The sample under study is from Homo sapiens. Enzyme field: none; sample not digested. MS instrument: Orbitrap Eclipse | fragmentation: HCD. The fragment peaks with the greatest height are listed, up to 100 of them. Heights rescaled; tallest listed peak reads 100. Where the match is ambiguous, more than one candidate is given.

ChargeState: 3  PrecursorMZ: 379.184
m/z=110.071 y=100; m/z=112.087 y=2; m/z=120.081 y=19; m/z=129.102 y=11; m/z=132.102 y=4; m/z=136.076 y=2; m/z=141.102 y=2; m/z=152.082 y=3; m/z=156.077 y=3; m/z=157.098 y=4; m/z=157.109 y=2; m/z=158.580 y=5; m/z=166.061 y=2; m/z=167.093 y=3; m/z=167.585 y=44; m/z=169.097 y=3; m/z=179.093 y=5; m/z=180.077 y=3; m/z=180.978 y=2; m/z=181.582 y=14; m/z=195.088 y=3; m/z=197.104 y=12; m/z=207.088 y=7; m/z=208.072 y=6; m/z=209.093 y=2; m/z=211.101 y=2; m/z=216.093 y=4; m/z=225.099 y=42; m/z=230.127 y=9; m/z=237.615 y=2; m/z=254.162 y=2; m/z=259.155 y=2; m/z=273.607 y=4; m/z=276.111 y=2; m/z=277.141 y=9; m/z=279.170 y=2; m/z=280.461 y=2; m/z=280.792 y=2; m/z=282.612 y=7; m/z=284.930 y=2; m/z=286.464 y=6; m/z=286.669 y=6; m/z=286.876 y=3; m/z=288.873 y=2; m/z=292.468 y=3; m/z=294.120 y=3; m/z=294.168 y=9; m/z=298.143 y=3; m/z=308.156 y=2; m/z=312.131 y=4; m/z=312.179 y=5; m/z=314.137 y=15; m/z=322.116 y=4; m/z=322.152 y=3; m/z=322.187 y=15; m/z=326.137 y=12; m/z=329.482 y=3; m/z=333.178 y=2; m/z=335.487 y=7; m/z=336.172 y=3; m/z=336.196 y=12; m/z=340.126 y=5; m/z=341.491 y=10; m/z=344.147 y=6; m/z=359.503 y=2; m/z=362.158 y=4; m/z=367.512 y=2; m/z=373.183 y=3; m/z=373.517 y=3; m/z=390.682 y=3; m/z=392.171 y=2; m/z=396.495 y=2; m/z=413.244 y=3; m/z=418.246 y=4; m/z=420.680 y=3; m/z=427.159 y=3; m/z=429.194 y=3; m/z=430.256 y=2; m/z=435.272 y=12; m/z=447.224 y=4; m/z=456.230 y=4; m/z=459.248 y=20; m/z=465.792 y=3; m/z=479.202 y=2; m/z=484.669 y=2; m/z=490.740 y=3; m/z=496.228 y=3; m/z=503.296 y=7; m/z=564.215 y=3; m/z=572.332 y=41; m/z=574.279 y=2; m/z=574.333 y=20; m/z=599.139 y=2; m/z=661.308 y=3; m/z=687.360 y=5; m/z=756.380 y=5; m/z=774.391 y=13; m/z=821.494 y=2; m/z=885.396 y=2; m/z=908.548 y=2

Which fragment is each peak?
110.071 (imm(H)), 112.087 (imm(R-17)), 120.081 (imm(F)), 132.102 (y1), 181.582 (b3^2+), 197.104 (a2), 207.088 (b2-18), 216.093 (b4-18^2+), 225.099 (b2), 273.607 (b5-18^2+), 279.170 (y2), 282.612 (b5^2+), 286.669 (y4^2+), 294.120 (int. SHS-18), 294.168 (int. HR), 312.131 (int. SHS), 322.116 (int. HSD-18), 340.126 (int. HSD), 344.147 (b3-18), 362.158 (b3), 373.183 (precursor-18^3+), 373.517 (precursor-18^3+ isotope), 418.246 (y3-17), 420.680 (b7-17^2+), 427.159 (int. SHSD), 429.194 (b7^2+), 435.272 (y3), 447.224 (y7-18^2+), 456.230 (y7^2+), 490.740 (y8-18^2+), 496.228 (int. SDHR), 564.215 (b5), 572.332 (y4), 687.360 (y5), 756.380 (y6-18), 774.391 (y6)

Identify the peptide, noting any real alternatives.
HSHSDHRFL
ID confidence: very strong
Next best: n/a

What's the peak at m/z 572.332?
Ion: y4. m/z: 572.332. Corresponds to the last 4 residues (HRFL), charge 1+.

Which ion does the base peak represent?
For m/z 110.071, the assignment is imm(H): the immonium ion of histidine.

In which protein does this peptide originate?
Cold shock domain-containing protein E1 (CSDE1, O75534), residues 421 to 429.

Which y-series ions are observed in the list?
y1, y2, y3, y4, y5, y6 and y7.